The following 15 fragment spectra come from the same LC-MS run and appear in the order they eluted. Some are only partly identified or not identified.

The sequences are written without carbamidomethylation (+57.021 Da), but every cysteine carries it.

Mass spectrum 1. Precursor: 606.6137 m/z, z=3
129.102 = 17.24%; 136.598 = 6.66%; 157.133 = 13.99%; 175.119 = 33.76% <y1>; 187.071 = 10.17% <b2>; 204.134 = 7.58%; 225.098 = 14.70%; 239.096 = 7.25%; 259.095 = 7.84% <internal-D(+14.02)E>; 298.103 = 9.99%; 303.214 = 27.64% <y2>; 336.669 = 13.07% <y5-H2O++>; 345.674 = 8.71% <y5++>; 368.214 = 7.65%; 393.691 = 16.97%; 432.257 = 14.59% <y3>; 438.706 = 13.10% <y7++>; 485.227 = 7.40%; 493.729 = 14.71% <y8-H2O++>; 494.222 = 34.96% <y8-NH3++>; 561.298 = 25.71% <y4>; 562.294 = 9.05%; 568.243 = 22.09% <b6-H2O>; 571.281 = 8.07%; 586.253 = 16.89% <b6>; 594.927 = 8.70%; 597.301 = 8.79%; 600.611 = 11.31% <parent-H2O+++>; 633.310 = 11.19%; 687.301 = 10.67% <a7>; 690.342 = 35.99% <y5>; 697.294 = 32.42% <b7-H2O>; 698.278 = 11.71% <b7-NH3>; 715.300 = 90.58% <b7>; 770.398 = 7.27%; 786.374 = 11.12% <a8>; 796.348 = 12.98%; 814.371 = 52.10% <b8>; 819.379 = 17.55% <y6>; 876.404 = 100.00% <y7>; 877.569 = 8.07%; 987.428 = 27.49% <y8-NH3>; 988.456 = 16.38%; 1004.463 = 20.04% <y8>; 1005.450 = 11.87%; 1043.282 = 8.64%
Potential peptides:
- EGGRGD(+14.02)EVQGEEEEKR (45%)
- EGGR(+14.02)GDEVQGEEEEKR (25%)
- E(+14.02)GGRGDEVQGEEEEKR (15%)
- none of these (15%)

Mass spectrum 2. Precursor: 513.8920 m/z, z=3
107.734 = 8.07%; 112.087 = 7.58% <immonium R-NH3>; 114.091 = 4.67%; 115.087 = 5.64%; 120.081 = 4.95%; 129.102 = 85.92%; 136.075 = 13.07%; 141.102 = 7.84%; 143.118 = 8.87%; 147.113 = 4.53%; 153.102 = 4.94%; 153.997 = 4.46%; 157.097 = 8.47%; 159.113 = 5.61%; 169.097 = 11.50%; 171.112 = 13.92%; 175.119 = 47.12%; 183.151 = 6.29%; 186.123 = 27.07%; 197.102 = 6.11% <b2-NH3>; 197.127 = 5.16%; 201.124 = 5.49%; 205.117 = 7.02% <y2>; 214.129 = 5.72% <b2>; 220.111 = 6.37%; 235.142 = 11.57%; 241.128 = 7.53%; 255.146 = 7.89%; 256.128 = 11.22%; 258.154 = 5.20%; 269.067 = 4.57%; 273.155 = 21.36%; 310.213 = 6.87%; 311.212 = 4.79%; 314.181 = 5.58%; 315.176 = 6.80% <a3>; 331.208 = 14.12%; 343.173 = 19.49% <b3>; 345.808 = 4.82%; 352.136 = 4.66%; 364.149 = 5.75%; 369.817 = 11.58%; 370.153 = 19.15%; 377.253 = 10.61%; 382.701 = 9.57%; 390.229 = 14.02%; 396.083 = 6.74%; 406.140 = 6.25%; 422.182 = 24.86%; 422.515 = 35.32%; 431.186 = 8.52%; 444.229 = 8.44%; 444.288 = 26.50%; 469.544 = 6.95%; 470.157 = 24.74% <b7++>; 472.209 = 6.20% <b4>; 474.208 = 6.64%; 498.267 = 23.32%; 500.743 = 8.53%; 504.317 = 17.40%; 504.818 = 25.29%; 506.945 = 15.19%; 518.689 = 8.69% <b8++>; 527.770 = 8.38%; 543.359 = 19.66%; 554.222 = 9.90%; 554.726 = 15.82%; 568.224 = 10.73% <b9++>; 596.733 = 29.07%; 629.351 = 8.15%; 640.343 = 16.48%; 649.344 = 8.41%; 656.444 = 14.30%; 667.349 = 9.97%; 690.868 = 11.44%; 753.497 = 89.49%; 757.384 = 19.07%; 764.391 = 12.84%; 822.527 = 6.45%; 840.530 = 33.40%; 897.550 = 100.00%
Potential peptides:
- GREEEREPVTVSV plus an iron(III) ion in place of three protons (+52.911 Da), site not determined (40%)
- none of these (60%)

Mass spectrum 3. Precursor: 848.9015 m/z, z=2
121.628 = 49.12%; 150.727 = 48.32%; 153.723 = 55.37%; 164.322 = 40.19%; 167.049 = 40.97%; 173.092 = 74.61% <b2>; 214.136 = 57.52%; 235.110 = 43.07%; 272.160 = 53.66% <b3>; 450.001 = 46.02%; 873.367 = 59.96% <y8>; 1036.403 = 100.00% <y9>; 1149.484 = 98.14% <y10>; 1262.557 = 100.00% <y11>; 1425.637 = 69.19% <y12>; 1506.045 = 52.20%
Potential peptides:
- TAVYLIM(+31.99)SHDSSQGR (40%)
- none of these (60%)

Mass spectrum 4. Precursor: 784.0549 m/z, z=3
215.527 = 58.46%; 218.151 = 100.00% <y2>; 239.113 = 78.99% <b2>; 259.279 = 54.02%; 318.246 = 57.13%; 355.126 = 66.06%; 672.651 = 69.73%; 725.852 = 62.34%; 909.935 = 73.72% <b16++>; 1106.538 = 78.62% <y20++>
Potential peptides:
- HTFQATSTSERDSWIAALEAK via the M+1 peak (60%)
- none of these (40%)

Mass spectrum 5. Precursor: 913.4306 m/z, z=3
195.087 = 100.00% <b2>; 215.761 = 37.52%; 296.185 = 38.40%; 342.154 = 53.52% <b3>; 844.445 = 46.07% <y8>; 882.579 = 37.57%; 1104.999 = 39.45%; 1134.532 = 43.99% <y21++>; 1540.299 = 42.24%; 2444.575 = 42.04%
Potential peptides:
- GHFQPIGGSWVEHDTNMPSGESLVR via the M+1 peak (60%)
- none of these (40%)

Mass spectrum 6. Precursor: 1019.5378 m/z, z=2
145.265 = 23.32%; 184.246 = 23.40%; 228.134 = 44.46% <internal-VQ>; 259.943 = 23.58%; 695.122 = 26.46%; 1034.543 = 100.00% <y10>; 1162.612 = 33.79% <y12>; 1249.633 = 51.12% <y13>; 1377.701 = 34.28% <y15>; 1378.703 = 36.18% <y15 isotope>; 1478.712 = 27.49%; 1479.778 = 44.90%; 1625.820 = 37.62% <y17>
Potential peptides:
- AIVQFTGASGAPVYGTADAIK via the M+1 peak (90%)
Cleavages seen: 5 of 20
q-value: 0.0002

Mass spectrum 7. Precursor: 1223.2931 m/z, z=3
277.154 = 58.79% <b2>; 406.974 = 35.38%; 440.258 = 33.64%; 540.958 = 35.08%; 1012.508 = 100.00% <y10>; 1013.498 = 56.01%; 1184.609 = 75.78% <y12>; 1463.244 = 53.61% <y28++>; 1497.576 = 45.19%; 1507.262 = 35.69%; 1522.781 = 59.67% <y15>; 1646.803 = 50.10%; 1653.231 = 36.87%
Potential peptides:
- LYVYDSPDTIPRPISNPSQPQITAPAANANIGER via the M+2 peak (55%)
- none of these (45%)

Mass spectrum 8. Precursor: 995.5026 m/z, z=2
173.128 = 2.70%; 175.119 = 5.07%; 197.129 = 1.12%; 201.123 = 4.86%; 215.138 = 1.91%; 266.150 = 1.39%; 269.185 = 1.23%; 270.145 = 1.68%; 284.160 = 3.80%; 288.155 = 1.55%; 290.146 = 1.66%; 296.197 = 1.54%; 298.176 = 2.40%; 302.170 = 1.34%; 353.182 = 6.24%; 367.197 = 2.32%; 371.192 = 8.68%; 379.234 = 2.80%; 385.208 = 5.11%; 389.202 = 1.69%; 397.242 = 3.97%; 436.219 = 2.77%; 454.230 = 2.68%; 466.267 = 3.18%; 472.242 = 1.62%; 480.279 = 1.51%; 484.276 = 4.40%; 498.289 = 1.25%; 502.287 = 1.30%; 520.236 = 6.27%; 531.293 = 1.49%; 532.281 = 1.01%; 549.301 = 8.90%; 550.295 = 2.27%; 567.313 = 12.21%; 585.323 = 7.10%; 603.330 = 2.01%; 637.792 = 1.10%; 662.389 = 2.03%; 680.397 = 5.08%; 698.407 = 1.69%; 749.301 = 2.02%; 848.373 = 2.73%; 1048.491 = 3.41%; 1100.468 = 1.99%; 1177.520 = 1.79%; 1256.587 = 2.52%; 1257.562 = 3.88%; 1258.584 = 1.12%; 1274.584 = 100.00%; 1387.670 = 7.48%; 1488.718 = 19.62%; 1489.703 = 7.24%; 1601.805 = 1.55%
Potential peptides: not identified

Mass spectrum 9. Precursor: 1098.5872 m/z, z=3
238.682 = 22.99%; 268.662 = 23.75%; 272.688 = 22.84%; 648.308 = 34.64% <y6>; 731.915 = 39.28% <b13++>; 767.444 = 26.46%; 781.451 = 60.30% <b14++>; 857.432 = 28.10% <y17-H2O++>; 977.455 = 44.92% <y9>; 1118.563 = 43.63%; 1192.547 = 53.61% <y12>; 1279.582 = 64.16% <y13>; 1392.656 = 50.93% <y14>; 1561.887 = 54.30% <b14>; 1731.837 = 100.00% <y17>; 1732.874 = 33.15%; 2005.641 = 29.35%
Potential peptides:
- KLSEAVLEKIHDVVPELLSGSADLTGSNNTR via the M+1 peak (60%)
- none of these (40%)

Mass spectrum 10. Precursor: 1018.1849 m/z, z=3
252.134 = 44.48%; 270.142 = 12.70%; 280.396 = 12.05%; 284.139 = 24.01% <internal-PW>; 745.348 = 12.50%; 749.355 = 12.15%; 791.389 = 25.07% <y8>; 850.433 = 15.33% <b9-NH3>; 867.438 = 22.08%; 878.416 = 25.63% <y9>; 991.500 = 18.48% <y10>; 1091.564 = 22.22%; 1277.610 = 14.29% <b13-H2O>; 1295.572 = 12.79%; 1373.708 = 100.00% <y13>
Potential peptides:
- IVDNSPAAVDPSEPATIPWVLSGTSDNVAK via the M+2 peak (60%)
- none of these (40%)

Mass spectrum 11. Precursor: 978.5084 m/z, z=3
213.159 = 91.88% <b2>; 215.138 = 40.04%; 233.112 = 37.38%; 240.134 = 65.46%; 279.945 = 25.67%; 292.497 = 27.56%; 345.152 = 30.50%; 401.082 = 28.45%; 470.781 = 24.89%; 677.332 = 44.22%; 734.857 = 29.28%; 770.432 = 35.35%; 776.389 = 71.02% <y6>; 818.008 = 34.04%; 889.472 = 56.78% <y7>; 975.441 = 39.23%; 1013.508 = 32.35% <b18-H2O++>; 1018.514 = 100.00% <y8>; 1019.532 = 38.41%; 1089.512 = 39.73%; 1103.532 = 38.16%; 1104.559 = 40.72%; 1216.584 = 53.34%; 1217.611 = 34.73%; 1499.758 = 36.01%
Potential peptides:
- IVVFVNKVDAIDDPEM(+15.99)LELVELEMR via the M+1 peak (55%)
- none of these (45%)

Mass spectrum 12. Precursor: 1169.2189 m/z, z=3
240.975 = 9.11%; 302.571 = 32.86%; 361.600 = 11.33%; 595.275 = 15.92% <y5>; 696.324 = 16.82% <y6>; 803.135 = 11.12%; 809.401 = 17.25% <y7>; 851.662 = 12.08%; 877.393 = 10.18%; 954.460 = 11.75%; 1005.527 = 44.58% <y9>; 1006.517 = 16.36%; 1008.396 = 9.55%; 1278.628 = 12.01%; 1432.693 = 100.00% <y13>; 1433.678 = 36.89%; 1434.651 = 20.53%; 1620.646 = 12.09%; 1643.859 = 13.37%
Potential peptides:
- ILTSQTFSPCPDYM(+15.99)FGPIPDTNPVLTGEDFK via the M+2 peak (50%)
- none of these (50%)

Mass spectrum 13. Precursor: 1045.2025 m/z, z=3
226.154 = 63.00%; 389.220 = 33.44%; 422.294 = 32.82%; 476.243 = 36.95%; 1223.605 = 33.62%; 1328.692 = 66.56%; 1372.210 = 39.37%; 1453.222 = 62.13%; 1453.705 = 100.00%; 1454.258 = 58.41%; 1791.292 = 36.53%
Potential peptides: no peptide assigned

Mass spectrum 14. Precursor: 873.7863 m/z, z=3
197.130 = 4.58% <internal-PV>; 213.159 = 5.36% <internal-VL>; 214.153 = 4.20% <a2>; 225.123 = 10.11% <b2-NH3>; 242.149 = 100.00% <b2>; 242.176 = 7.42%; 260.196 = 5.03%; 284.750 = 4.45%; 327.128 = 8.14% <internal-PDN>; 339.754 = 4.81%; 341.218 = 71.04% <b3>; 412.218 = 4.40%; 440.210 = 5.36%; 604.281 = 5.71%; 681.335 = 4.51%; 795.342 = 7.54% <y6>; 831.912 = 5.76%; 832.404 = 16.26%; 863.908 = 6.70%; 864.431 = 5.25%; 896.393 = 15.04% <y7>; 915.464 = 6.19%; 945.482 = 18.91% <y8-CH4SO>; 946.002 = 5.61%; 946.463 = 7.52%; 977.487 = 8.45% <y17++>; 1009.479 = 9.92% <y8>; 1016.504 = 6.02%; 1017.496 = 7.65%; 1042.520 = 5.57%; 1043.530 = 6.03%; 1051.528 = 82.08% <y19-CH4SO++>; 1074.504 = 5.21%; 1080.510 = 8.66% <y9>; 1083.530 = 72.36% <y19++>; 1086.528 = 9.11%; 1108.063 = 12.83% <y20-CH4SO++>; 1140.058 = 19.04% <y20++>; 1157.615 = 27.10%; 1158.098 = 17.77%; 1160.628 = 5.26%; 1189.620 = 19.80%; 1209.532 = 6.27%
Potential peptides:
- LQVLPDNIPVLSVEALTTM(+15.99)GWER and a sodium ion in place of a proton (+21.982 Da), position not fixed by the fragments (35%)
- none of these (65%)

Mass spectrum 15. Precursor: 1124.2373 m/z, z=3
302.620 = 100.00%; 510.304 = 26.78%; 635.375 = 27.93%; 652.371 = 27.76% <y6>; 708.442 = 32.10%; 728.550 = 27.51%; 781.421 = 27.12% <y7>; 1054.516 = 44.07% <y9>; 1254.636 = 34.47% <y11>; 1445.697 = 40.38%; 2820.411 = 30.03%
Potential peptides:
- GAYVALEAPDAAVTLISTGSEVSICIEAASYLK via the M+1 peak (60%)
- none of these (40%)

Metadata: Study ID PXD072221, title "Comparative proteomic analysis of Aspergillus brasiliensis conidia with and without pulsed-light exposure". Sample from Aspergillus brasiliensis CBS 101740. Sample conditions: strain: CBS 101740; material: conidia; treatment: untreated control; dose: 0 J/cm2. Proteolytic enzyme: trypsin. Measurements were performed with Q Exactive HF as the instrument.